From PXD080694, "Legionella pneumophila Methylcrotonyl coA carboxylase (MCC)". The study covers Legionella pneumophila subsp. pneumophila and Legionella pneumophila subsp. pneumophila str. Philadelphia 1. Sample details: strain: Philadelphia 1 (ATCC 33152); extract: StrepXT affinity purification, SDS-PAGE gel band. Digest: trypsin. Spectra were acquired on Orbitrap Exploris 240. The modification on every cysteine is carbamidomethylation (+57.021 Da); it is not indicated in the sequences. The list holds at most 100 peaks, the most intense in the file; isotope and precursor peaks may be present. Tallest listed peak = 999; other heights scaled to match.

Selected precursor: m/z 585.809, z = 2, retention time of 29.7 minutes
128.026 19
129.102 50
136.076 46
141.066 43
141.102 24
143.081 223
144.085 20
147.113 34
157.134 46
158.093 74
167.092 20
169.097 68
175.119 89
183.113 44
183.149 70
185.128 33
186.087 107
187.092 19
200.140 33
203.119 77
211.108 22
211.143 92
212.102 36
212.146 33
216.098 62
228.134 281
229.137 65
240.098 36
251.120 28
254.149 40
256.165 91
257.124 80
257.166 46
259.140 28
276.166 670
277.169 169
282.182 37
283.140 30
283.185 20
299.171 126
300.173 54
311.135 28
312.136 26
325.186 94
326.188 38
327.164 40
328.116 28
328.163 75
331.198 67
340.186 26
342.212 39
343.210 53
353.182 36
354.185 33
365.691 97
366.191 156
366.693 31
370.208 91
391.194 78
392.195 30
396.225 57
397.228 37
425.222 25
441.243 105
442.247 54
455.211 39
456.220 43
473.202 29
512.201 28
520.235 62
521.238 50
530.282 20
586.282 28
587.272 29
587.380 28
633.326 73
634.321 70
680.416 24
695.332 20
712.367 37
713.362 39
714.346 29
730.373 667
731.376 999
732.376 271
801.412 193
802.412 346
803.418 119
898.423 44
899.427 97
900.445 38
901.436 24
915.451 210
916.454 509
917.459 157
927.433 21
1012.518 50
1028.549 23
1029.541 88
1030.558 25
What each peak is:
mz,ion
175.119,y1 +R
276.166,y2 +T
391.194,y3 +D
520.235,y4 +E
633.326,y5 +I
730.373,y6 +P
365.691,y6^2
801.412,y7 +A
915.451,y8 +N
1028.549,y9 +L
143.081,b2 +AA
256.165,b3 +L
370.208,b4 +N
441.243,b5 +A
158.093,y1-NH3
259.140,y2-NH3
712.367,y6-H2O
898.423,y8-NH3
353.182,b4-NH3
342.212,a4
282.182,API internal
283.140,NAP internal
299.171,ALN internal
340.186,PIE internal
396.225,LNAP internal
455.211,PIED internal
144.085,b2 13C
277.169,y2 13C
300.173,ALN internal 13C
392.195,y3 13C
442.247,b5 13C
Peptide call: AALNAPIEDTR
Confidence: confident, 99%
Modified residues: none
Elemental formula: C49H83N15O18
Theoretical neutral mass: 1169.6041 Da
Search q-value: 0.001
Protein: Propionyl CoA carboxylase beta subunit (lpg1827, Q5ZUH1)
Position in protein: 519-529
Species: Legionella pneumophila